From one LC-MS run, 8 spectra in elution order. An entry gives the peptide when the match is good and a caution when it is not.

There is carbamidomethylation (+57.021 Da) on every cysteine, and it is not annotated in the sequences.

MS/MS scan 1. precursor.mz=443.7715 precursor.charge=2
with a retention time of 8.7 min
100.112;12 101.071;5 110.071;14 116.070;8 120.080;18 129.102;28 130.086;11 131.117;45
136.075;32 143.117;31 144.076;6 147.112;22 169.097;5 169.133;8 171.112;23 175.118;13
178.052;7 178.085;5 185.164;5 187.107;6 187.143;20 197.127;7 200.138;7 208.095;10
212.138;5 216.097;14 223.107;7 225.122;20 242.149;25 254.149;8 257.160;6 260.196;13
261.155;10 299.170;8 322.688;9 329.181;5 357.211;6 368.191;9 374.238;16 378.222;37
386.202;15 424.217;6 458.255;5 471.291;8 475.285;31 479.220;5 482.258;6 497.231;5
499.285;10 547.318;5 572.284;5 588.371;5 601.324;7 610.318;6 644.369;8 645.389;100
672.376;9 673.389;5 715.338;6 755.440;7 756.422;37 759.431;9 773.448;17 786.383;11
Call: IQGITNIK (99%)
Chemical formula: C39H71N11O12
Calculated mass: 885.5284 Da
Bond coverage: 7 of 7
What each peak is: 645.39 is y6, 378.22 is y7-H2O++, 756.42 is y7-NH3, 475.29 is y4, 143.12 is internal GI-CO, 129.10 is y1-H2O, 242.15 is b2, 171.11 is internal GI, 147.11 is y1, 225.12 is b2-NH3, 773.45 is y7, 374.24 is y3, 386.20 is internal GITN, 216.10 is internal TN, 260.20 is y2, 130.09 is y1-NH3, 299.17 is b3, 755.44 is y7-H2O, 610.32 is b6-NH3, 357.21 is y3-NH3, 329.18 is internal ITN, 588.37 is y5, 458.26 is y4-NH3, 101.07 is Q immonium

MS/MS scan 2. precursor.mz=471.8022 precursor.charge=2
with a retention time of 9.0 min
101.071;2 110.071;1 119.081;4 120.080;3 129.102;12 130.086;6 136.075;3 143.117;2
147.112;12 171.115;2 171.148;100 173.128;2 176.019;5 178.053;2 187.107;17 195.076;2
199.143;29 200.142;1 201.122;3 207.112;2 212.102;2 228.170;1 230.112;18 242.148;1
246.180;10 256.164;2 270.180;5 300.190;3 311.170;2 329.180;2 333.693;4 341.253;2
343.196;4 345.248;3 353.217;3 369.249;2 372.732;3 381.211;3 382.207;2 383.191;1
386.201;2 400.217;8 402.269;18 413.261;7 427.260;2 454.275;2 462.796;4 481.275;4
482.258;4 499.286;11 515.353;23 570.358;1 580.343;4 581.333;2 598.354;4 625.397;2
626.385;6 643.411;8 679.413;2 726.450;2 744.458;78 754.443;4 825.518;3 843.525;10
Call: VVTQIGVVK (99%)
Chemical formula: C43H79N11O12
Calculated mass: 941.5910 Da
Bond coverage: 8 of 8
What each peak is: 171.15 is a2, 744.46 is y7, 199.14 is b2, 515.35 is y5, 230.11 is internal TQ, 402.27 is y4, 129.10 is y1-H2O, 147.11 is y1, 843.53 is y8, 246.18 is y2, 643.41 is y6, 400.22 is internal TQIG, 413.26 is y8-H2O++, 626.39 is y6-NH3, 130.09 is y1-NH3, 270.18 is internal IGV, 598.35 is b6, 462.80 is precursor-H2O++, 580.34 is b6-H2O, 343.20 is internal TQI, 345.25 is y3, 201.12 is internal VT, 372.73 is y7++, 300.19 is b3, 825.52 is y8-H2O, 256.16 is internal GVV, 173.13 is internal VT-CO, 369.25 is internal IGVV, 212.10 is internal TQ-H2O, 726.45 is y7-H2O, 679.41 is b7-H2O, 101.07 is Q immonium, 311.17 is internal VTQ-H2O, 329.18 is internal VTQ, 242.15 is internal QI, 228.17 is y2-H2O, 570.36 is a6

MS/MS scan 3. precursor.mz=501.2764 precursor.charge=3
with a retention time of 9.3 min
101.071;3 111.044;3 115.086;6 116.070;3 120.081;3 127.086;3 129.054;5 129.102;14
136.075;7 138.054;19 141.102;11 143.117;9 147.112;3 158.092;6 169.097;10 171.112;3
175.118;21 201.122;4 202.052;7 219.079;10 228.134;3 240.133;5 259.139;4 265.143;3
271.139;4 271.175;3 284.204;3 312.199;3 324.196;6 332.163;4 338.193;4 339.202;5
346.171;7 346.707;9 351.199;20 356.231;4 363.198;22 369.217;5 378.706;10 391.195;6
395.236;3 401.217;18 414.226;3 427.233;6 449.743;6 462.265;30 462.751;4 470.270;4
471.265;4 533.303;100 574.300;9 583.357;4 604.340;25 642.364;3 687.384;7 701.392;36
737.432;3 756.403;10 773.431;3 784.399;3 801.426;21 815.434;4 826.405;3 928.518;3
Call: SMLAKGINPSEARK (30%)
What each peak is: 701.39 is b7, 801.43 is y7, 351.20 is b7++, 401.22 is y7++, 129.10 is y1-H2O, 219.08 is b2, 687.38 is y6, 332.16 is b3, 815.43 is b8, 642.36 is y12++, 147.11 is y1, 784.40 is y7-NH3

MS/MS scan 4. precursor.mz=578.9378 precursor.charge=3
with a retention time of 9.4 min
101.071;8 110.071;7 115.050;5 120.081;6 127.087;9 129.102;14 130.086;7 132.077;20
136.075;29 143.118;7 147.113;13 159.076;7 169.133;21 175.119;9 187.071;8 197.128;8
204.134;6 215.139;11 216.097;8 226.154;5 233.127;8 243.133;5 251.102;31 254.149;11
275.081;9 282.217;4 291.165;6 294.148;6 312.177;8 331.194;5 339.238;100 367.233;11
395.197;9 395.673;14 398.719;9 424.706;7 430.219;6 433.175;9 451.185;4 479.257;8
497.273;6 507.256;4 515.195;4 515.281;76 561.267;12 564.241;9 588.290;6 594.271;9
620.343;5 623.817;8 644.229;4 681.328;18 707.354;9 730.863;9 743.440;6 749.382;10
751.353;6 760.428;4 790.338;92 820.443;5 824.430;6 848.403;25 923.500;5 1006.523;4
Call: NCVDSTTHLISSESGK (90%)
Chemical formula: C69H115N21O29S
Calculated mass: 1733.7890 Da
Bond coverage: 10 of 15
What each peak is: 681.33 is y13++, 129.10 is y1-H2O, 147.11 is y1, 594.27 is y6, 707.35 is y7, 275.08 is b2, 730.86 is y14++, 623.82 is y12++, 479.26 is y9++, 110.07 is H immonium, 130.09 is y1-NH3, 291.17 is y3, 204.13 is y2, 820.44 is y8

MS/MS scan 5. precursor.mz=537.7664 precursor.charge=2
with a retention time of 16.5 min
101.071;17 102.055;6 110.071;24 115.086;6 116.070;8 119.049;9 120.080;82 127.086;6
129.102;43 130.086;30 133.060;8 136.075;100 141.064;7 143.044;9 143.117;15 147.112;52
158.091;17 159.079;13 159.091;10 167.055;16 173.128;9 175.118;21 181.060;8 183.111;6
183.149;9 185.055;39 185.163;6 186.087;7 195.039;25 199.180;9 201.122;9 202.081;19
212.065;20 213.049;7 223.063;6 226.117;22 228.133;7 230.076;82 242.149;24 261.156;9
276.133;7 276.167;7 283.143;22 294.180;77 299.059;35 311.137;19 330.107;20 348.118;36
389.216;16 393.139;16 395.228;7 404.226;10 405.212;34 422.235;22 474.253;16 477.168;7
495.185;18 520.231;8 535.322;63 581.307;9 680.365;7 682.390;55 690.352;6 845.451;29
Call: DNYFLQFK (95%)
Chemical formula: C52H71N11O14
Calculated mass: 1073.5182 Da
Bond coverage: 6 of 7
What each peak is: 136.08 is Y immonium, 230.08 is b2, 120.08 is F immonium, 294.18 is y2, 535.32 is y4, 682.39 is y5, 147.11 is y1, 129.10 is y1-H2O, 405.21 is y3-NH3, 130.09 is y1-NH3, 845.45 is y6, 242.15 is internal LQ, 422.24 is y3, 283.14 is internal YF-CO, 212.07 is b2-H2O, 311.14 is internal YF, 202.08 is a2, 101.07 is Q immonium, 389.22 is internal FLQ, 393.14 is b3, 404.23 is y3-H2O, 261.16 is internal FL, 213.05 is b2-NH3, 276.13 is internal QF, 276.17 is y2-H2O

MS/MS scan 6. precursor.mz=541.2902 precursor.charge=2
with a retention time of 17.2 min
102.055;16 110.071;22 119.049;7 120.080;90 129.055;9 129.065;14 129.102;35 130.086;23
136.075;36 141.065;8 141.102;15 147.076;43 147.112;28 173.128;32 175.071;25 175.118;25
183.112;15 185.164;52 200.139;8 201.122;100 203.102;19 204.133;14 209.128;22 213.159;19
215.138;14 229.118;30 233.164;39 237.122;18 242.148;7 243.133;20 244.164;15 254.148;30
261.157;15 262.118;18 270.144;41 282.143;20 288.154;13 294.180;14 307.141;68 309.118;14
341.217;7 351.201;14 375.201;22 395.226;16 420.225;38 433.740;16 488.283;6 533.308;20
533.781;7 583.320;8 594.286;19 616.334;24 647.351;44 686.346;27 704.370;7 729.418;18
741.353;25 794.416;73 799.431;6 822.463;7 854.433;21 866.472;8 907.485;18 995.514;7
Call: SSLFNLLCK (98%)
Chemical formula: C48H80N12O14S
Calculated mass: 1080.5638 Da
Bond coverage: 7 of 8
What each peak is: 120.08 is F immonium, 794.42 is y6, 307.14 is y2, 647.35 is y5, 147.08 is a2, 270.14 is b3-H2O, 420.23 is y3, 129.10 is y1-H2O, 147.11 is y1, 175.07 is b2, 130.09 is y1-NH3, 375.20 is internal LFN, 533.31 is y4, 288.15 is b3, 341.22 is internal NLL, 488.28 is internal LFNL

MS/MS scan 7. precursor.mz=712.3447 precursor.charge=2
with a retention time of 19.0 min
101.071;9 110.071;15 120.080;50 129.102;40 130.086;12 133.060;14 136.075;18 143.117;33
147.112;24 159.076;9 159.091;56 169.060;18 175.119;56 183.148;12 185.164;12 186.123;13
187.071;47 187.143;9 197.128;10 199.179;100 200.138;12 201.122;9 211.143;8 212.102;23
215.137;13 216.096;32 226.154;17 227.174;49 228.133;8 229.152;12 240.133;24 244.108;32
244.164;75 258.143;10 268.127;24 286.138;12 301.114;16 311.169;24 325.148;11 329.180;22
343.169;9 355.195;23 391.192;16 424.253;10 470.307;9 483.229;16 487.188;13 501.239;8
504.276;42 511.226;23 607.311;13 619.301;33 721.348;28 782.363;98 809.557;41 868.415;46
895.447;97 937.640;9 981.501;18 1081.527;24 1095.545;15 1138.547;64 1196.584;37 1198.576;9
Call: EGVGWLYDITDR (99%)
Chemical formula: C64H94N16O21
Calculated mass: 1422.6779 Da
Bond coverage: 9 of 11
What each peak is: 782.36 is y6, 895.45 is y7, 1138.55 is y9, 175.12 is y1, 159.09 is W immonium, 187.07 is b2, 504.28 is y4, 619.30 is y5, 1081.53 is y8, 268.13 is b3-H2O, 511.23 is b5-H2O, 169.06 is b2-H2O, 136.08 is Y immonium, 391.19 is y3, 286.14 is b3, 325.15 is b4-H2O, 258.14 is a3, 159.08 is a2

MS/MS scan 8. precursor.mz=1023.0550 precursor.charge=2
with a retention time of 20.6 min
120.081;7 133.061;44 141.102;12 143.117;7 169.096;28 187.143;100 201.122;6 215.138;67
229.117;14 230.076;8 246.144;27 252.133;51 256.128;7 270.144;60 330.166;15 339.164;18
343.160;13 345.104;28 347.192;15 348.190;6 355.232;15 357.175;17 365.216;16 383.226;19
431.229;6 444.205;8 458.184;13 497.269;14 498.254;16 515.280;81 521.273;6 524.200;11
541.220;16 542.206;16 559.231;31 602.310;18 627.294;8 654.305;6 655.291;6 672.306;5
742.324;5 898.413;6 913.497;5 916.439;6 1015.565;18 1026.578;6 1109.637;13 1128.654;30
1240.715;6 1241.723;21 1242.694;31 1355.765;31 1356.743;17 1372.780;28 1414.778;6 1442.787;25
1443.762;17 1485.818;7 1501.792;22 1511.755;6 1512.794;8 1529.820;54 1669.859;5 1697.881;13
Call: unassigned

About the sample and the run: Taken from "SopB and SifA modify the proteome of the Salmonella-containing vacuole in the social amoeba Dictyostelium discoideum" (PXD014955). Organisms in this study: Dictyostelium discoideum and Salmonella enterica subsp. enterica serovar Typhimurium str. 14028S. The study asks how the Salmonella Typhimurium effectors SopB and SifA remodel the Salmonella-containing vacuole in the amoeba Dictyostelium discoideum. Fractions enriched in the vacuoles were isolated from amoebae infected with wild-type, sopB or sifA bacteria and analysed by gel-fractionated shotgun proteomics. Conditions of this sample: fraction: gel slice 6. Proteins were digested with trypsin. Instrument: Q Exactive, HCD.